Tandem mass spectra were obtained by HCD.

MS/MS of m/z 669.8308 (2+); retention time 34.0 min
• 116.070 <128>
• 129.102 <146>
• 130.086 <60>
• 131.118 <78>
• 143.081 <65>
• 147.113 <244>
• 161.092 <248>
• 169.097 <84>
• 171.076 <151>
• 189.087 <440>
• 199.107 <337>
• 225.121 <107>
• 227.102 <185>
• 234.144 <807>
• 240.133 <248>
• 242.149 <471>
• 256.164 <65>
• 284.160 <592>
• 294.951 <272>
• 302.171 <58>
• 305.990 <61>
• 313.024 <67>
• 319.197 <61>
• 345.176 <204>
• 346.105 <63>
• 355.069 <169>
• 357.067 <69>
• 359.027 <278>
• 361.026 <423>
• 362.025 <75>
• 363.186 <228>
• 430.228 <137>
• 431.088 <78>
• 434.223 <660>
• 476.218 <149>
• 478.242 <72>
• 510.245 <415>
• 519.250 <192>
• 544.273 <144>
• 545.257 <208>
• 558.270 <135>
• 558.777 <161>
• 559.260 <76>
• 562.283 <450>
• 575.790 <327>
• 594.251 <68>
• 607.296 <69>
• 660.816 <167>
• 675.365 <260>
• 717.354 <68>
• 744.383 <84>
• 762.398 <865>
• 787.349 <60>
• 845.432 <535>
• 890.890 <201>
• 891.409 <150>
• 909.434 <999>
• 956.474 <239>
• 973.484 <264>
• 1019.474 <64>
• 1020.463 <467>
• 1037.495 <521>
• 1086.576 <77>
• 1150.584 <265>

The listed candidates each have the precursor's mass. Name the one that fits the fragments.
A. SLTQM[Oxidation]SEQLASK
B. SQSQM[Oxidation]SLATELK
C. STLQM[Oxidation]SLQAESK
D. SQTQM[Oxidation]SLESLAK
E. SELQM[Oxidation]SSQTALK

C; STLQM[Oxidation]SLQAESK. In terms of matched b and y ions, the counts are 9 for A, 2 for B, 15 for C, 2 for D and 1 for E.

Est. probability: 99%
Peak identities:
909.434 y8
762.398 y7
234.144 y2
434.223 y4
284.160 b3-H2O
845.432 y8-CH4SO
1037.495 y9
242.149 internal LQ
1020.463 y9-NH3
562.283 y5
189.087 b2
510.245 y9-H2O 2+
575.790 y10 2+
1150.584 y10
675.365 y6
161.092 a2
147.113 y1
363.186 y3
545.257 y5-NH3
345.176 y3-H2O
519.250 y9 2+
171.076 b2-H2O
476.218 internal LQM[Oxidation]S
129.102 y1-H2O
544.273 y5-H2O
430.228 b4
744.383 y7-H2O
1086.576 y10-CH4SO
559.260 b5-H2O
1019.474 y9-H2O
130.086 y1-NH3
302.171 b3